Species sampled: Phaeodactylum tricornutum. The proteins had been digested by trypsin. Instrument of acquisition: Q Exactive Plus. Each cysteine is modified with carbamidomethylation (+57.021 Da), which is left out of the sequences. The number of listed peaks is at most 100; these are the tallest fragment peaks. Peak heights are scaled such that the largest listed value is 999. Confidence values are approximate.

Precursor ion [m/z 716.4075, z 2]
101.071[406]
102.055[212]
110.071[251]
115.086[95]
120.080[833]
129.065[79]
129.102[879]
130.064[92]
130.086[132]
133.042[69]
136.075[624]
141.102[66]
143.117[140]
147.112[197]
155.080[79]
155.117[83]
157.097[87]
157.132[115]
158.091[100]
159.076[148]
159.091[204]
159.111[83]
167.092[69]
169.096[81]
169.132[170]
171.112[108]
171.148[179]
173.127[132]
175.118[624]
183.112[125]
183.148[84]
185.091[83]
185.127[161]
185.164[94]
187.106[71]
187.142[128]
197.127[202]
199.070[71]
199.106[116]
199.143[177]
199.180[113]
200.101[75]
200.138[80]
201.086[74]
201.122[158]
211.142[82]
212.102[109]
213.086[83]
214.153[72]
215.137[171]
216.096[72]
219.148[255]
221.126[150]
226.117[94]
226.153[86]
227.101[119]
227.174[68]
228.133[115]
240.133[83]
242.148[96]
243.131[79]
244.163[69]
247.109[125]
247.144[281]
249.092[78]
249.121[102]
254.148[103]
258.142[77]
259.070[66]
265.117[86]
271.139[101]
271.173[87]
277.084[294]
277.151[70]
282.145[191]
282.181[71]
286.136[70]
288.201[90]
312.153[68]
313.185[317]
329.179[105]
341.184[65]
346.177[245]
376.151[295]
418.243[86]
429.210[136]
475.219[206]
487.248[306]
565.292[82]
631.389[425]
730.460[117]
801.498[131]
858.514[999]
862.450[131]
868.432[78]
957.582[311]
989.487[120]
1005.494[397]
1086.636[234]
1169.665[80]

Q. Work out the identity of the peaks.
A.
* 175.118 = y1 +R
* 631.389 = y5
* 730.460 = y6 +V
* 801.498 = y7 +A
* 858.514 = y8 +G
* 957.582 = y9 +V
* 199.143 = b2 +VV
* 346.177 = b3 +M(ox)
* 475.219 = b4 +E
* 158.091 = y1-NH3
* 1169.665 = y11-CH4SO
* 282.181 = b3-CH4SO
* 171.148 = a2
* 228.133 = internal-VGA
* 286.136 = internal-EVG
* 376.151 = internal-VM(ox)E
* 102.055 = immonium E
* 120.080 = immonium F

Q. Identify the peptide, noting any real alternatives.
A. VVM(ox)EVGAVPIFVR - 0.99

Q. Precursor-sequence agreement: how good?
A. The theoretical value, m/z 716.4051, yields a relative error of +3.4 ppm.

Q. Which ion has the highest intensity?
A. The peak at m/z 858.514 is assigned to y8, which represents the last 8 residues (GAVPIFVR), charge 1+.

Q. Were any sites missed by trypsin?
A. None present.